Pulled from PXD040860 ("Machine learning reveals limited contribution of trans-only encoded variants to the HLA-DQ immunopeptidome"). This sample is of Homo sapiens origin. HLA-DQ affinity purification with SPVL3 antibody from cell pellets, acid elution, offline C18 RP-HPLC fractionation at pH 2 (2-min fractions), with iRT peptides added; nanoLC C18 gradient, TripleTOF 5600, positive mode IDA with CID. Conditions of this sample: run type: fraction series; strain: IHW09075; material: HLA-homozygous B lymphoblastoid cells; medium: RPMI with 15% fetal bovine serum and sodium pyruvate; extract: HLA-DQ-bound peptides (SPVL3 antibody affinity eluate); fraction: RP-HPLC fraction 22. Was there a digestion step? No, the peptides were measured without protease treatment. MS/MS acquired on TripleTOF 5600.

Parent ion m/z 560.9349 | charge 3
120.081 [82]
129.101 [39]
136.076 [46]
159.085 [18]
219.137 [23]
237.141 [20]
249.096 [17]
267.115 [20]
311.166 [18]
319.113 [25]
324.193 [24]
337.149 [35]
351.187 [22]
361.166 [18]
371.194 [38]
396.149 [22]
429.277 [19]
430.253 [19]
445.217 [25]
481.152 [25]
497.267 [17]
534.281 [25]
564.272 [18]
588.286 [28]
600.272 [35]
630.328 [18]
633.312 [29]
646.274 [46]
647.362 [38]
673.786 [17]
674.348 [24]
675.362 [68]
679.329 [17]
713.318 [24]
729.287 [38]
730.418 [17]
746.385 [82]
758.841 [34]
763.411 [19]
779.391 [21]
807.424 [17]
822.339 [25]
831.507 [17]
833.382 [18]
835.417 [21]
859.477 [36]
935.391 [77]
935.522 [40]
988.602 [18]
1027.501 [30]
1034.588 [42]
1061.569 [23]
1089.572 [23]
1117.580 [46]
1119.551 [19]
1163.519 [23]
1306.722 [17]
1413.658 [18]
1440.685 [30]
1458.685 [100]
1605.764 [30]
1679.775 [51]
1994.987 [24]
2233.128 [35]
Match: GARYNLAIEEHCTFG, very high
Bond coverage: 8 of 14 | Protein: Cathepsin Z (CTSZ, Q9UBR2) | Taxon: Homo sapiens | Neutral mass: 1679.783 Da | Order not shown by the fragments: G1-N5, H11-C12
Fragment ions: immonium F = 120.081, immonium Y = 136.076, int(EEH) = 396.149, b8²⁺ = 430.253, a6 = 647.362, b6 = 675.362, b12²⁺ = 679.329, b7 = 746.385, y7 = 822.339, b8 = 859.477, y8 = 935.391, a10 = 1089.572, b10 = 1117.580, y10 = 1119.551, b13-H2O = 1440.685, b13 = 1458.685, b14 = 1605.764